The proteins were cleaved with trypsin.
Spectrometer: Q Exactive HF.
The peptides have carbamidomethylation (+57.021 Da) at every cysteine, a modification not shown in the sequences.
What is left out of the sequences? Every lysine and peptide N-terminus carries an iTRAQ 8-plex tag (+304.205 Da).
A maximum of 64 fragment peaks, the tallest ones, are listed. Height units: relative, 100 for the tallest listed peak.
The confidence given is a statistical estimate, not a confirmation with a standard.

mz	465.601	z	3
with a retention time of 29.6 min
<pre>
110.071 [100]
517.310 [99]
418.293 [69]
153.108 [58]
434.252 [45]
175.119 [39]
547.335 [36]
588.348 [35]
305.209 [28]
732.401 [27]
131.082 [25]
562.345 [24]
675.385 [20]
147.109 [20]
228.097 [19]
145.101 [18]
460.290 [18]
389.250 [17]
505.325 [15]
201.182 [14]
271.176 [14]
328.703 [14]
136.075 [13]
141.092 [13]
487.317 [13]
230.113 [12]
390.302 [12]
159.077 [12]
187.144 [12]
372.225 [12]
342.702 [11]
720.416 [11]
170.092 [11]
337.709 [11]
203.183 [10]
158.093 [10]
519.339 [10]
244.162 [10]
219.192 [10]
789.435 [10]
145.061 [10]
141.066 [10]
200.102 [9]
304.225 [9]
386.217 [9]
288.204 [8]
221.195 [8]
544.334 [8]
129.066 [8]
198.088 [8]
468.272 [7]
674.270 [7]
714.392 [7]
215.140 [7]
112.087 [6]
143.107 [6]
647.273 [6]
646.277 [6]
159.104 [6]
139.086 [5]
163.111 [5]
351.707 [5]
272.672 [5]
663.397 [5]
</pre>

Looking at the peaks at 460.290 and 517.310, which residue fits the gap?
The gap equals 57.020 and corresponds to glycine (G), which has a residue mass of 57.021.

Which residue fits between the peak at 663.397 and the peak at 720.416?
The peaks are 57.019 apart, matching glycine (G) with residue mass 57.021.

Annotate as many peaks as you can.
immonium R-NH3 112.087
internal-AG 129.066
internal-GT-CO 131.082
internal-GT-H2O 141.066
internal-SG 145.061
y1-NH3+ 158.093
internal-GT 159.077
y1+ 175.119
internal-TI-CO 187.144
internal-AGA 200.102
internal-TI 215.140
internal-GAT 230.113
y2-NH3+ 271.176
y2+ 288.204
y3-NH3+ 372.225
y3+ 389.250
a1+ 390.302
b1+ 418.293
y4+ 460.290
b2-H2O+ 487.317
b2+ 505.325
y5+ 517.310
b3-H2O+ 544.334
b3+ 562.345
y6+ 588.348
b4+ 663.397
y7+ 675.385
y8-H2O+ 714.392
b5+ 720.416
y8+ 732.401
b6-H2O+ 789.435

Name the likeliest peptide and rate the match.
LSGTGSAGATIR
Conf.: secure, 99%

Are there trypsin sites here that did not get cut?
There are none.